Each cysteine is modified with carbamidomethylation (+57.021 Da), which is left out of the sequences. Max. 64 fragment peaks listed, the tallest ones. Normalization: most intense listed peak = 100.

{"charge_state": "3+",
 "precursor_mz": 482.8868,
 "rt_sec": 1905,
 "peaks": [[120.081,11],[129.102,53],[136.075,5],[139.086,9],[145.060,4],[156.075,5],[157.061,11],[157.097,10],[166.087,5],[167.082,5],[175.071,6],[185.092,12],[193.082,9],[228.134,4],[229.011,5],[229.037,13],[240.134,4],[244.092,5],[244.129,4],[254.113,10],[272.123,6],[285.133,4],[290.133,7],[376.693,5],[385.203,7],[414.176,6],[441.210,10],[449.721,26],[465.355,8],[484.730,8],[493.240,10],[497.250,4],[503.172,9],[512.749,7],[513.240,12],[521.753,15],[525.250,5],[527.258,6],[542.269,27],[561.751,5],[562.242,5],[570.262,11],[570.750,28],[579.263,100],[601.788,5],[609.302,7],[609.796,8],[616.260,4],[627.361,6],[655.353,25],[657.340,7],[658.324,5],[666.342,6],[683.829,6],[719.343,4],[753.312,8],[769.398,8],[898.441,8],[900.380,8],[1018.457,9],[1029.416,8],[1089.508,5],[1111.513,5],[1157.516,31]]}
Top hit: KEFHLNESGDPSS [confident]
Monoisotopic mass: 1445.6423 Da; Share of listed intensity explained: 64%; Backbone bonds with an ion: 8 of 12; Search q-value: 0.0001; Measured neutral mass: 1445.639 Da
Explained peaks: 120.081 [F immonium]; 145.060 [int(SG)]; 157.097 [int(PS-CO)]; 167.082 [int(PS-H2O)]; 175.071 [y2-H2O]; 185.092 [int(PS)]; 193.082 [y2]; 228.134 [int(LN)]; 240.134 [b2-H2O]; 244.092 [int(NE)]; 272.123 [y3-H2O]; 285.133 [int(FH)]; 290.133 [y3]; 376.693 [b6-NH3++]; 385.203 [b6++]; 414.176 [int(EFH)]; 441.210 [b7-NH3++]; 449.721 [b7++]; 484.730 [b8-NH3++]; 493.240 [b8++]; 512.749 [b9-H2O++]; 513.240 [b9-NH3++]; 521.753 [b9++]; 525.250 [b4-NH3]; 527.258 [int(EFHL)]; 542.269 [b4]; 570.262 [b10-H2O++]; 570.750 [b10-NH3++]; 579.263 [b10++]; 627.361 [a5]; 655.353 [b5]; 769.398 [b6]; 898.441 [b7]; 1157.516 [b10]

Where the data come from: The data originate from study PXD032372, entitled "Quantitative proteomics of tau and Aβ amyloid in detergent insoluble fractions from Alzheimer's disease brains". Sample: Homo sapiens. Sample conditions: material: frontal cortex; clinical group: Alzheimer's disease. The proteins underwent Lys-N digestion. The fragmentation method was HCD, and the measurements were made on Orbitrap Eclipse.